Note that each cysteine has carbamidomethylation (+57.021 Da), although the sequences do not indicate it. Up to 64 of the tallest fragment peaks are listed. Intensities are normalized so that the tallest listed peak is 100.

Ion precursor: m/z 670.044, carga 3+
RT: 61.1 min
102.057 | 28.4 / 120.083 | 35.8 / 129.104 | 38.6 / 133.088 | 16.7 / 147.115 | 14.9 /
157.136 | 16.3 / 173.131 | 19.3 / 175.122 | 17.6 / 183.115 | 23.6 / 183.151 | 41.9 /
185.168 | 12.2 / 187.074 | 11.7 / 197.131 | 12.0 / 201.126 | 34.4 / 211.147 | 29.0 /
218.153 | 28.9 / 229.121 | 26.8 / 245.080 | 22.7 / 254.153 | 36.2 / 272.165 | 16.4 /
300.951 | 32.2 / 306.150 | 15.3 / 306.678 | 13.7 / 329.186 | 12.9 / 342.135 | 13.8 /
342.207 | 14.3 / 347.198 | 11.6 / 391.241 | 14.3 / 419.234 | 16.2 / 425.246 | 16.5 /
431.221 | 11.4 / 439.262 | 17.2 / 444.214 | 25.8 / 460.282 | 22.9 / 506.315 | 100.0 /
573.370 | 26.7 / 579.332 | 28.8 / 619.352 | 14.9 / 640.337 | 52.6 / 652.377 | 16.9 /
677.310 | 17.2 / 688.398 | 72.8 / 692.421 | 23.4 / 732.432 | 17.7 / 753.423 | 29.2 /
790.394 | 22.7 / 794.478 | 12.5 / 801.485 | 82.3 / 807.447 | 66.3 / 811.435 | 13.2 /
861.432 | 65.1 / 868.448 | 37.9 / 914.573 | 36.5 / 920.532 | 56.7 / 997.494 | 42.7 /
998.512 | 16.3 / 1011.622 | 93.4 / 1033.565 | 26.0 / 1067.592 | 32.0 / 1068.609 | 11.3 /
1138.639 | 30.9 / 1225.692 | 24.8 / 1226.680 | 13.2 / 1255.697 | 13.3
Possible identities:
#1 GEKEPVIDEPLIDILEAK [very strong]
PTMs: none; Chemical formula: C90H150N20O31; Monoisotopic mass: 2007.0776 Da; Explained intensity: 56%; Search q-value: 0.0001; Protein: GNAT family N-acetyltransferase (RAK27_02850, A0AAW9JZK9); Taxon: Carnobacterium maltaromaticum; Observed mass: 2007.110 Da
Identified fragments:
Imm-E 102.057
y_1-18 129.104
y_1 147.115
internal PL-28 183.151
b_2 187.074
internal PV 197.131
y_2-17 201.126
internal PL 211.147
y_2 218.153
internal ID 229.121
internal DE 245.080
y_3-18 329.186
internal DEP 342.135
internal LID 342.207
y_3 347.198
internal PVID 425.246
internal EPVI 439.262
b_4 444.214
y_4 460.282
y_9^2+ 506.315
y_5 573.370
y_11-18^2+ 619.352
b_6 640.337
y_6 688.398
b_7 753.423
y_7 801.485
b_8 868.448
y_8 914.573
b_9 997.494
y_9 1011.622
y_11 1255.697

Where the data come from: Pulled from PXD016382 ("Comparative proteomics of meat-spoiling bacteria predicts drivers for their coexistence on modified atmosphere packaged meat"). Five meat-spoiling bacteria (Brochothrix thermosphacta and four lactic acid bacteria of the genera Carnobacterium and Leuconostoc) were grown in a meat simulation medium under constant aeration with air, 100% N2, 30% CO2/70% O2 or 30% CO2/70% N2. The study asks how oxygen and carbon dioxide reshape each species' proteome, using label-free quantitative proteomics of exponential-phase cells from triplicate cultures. Sample details: material: bacterial cells; medium: meat simulation medium; time: exponential growth phase. Protease used: trypsin. Fragmentation was carried out by HCD, with Q Exactive HF-X as the instrument.